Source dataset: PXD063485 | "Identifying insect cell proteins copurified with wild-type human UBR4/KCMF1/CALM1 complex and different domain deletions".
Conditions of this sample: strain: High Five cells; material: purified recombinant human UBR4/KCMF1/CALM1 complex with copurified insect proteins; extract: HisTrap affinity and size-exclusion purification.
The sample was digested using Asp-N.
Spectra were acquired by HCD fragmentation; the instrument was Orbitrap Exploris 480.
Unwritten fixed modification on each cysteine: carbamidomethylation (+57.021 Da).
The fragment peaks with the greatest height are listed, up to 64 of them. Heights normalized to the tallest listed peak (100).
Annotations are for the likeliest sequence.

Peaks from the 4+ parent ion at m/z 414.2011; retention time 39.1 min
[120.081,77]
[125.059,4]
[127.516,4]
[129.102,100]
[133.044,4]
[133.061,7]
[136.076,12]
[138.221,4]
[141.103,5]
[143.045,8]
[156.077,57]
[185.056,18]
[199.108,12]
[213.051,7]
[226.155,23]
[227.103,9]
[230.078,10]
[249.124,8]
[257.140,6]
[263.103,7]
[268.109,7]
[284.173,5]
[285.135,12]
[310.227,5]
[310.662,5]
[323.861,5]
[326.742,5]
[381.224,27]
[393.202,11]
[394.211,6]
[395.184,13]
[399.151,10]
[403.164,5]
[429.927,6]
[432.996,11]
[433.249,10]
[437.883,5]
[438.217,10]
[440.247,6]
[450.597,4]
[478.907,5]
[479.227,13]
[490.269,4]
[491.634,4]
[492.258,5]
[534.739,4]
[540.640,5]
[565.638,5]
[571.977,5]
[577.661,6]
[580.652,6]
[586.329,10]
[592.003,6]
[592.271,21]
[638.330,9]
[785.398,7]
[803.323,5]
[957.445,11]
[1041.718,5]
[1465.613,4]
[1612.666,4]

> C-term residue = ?
Histidine, symbol H.

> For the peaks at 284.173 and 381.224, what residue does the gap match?
The distance between the peaks is 97.051, which fits the residue mass of proline (P), 97.053.

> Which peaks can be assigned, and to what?
156.077 -> y1 +H | 284.173 -> y2 +K | 381.224 -> y3 +P | 638.330 -> y5 +EQ | 785.398 -> y6 +F | 393.202 -> y6++ | 957.445 -> y8 +GD | 479.227 -> y8++ | 592.271 -> y10++ +PE | 395.184 -> y10+++ | 437.883 -> y11+++ +K | 230.078 -> b2 +DN | 492.258 -> y4-NH3 | 310.662 -> y5-H2O++ | 534.739 -> y9-H2O++ | 213.051 -> b2-NH3 | 199.108 -> PE-CO internal | 226.155 -> KP internal | 227.103 -> PE internal | 263.103 -> DF internal | 399.151 -> PEGD internal | 120.081 -> imm F

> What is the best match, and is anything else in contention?
DNLKPEGDFEQPKH (0.99)

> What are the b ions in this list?
b2.

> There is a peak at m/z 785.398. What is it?
m/z 785.398 = y6; the last 6 residues (FEQPKH), charge 1+.